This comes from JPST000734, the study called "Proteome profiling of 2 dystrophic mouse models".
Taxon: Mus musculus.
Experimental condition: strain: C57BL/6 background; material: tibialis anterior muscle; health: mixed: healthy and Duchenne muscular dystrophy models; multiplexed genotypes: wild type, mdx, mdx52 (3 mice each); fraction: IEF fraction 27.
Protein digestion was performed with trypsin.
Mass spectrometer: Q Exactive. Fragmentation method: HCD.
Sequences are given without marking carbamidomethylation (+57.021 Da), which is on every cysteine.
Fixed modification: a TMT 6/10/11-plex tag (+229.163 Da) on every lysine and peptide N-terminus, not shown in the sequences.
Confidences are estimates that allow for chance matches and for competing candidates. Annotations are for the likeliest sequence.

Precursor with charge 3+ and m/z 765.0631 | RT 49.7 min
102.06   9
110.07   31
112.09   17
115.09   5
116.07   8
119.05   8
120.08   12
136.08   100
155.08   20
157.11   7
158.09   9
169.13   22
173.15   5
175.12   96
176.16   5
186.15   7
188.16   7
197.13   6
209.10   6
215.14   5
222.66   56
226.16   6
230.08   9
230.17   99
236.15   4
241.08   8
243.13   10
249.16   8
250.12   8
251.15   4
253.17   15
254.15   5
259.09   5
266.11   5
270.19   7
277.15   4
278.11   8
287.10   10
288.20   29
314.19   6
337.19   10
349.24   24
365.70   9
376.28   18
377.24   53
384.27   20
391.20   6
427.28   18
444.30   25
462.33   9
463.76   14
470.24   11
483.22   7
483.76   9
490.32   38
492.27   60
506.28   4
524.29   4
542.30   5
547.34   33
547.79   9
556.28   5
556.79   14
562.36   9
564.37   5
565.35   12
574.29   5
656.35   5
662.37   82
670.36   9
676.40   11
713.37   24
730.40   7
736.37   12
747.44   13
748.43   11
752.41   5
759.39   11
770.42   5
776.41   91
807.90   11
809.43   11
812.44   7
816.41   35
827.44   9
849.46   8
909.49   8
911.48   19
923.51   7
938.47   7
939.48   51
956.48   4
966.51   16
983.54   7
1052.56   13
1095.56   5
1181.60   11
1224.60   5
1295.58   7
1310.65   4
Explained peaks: 102.06 imm. E, 112.09 imm. R-NH3, 120.08 imm. F, 136.08 imm. Y, 155.08 internal GP, 157.11 y1-H2O, 158.09 y1-NH3, 169.13 internal PV-CO, 175.12 y1, 197.13 internal PV, 215.14 internal LE-CO, 222.66 y3^2+, 230.08 internal N[Deamidated]N, 230.17 whole tag, 241.08 internal EE-H2O, 243.13 internal LE, 249.16 internal YL-CO, 250.12 internal NY-CO, 254.15 internal GPV, 259.09 internal EE, 270.19 internal IR, 277.15 internal YL, 278.11 internal NY, 287.10 internal GN[Deamidated]N, 314.19 y2-NH3, 337.19 y5^2+, 349.24 a1, 365.70 y6^2+, 377.24 b1, 391.20 internal NYL, 427.28 y3-NH3, 444.30 y3, 462.33 a2, 463.76 y8^2+, 483.22 internal PVGND, 483.76 y9-NH3^2+, 490.32 b2, 492.27 y9^2+, 542.30 y4-NH3, 547.34 b3, 547.79 y10-H2O^2+, 556.79 y10^2+, 656.35 y5-NH3, 662.37 b4, 713.37 y6-NH3, 730.40 y6, 759.39 y13^2+, 776.41 b5, 807.90 y14-NH3^2+, 812.44 y7-NH3, 816.41 y14^2+, 909.49 y8-NH3, 911.48 a6, 939.48 b6, 966.51 y9-NH3, 983.54 y9, 1052.56 b7, 1095.56 y10-NH3, 1181.60 b8, 1224.60 y11-NH3, 1310.65 b9
Interpretation: FLGN[Deamidated]NYLEEGPVGNDIRR
Confidence: almost certain
Other candidates: none
Chemical formula: C98[13C]4H158N27[15N]O32 | Calculated monoisotopic mass: 2292.1701 Da | Bonds covered: 14 of 17 | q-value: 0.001 | Organism: Mus musculus